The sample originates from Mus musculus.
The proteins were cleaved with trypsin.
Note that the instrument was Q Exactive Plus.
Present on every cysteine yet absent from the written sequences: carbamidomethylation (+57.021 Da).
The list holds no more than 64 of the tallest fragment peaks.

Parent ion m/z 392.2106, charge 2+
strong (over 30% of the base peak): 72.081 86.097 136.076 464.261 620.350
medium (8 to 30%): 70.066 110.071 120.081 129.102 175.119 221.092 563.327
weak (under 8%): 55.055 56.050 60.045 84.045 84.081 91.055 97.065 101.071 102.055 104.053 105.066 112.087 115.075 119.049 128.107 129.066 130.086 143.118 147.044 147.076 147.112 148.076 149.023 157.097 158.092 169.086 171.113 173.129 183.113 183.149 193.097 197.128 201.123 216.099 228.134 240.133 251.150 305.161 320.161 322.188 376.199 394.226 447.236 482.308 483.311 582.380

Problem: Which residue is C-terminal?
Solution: It is arginine (R).

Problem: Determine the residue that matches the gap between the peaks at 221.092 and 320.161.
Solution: The observed gap, 99.069, agrees with the residue mass of valine (V), 99.068.

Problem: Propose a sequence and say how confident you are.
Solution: YGVAAFR - confident, 99%

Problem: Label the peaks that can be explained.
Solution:
136.076	imm(Y)
72.081	imm(V)
620.350	y6
464.261	y4
221.092	b2
175.119	y1
563.327	y5
120.081	imm(F)
129.102	int GV-CO
193.097	a2
305.161	y2-NH3
322.188	y2
158.092	y1-NH3
143.118	int VA-CO
447.236	y4-NH3
320.161	b3
171.113	int VA
376.199	y3-NH3
112.087	imm(R-NH3)
157.097	int GV
228.134	int GVA

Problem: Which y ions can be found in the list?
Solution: y1, y2, y4, y5 and y6.

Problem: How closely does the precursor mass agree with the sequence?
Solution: The error is -1.1 ppm relative to the theoretical m/z of 392.2110.

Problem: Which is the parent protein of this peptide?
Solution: Regulator of G-protein signaling 8 (Rgs8, Q8BXT1), residues 65 to 71.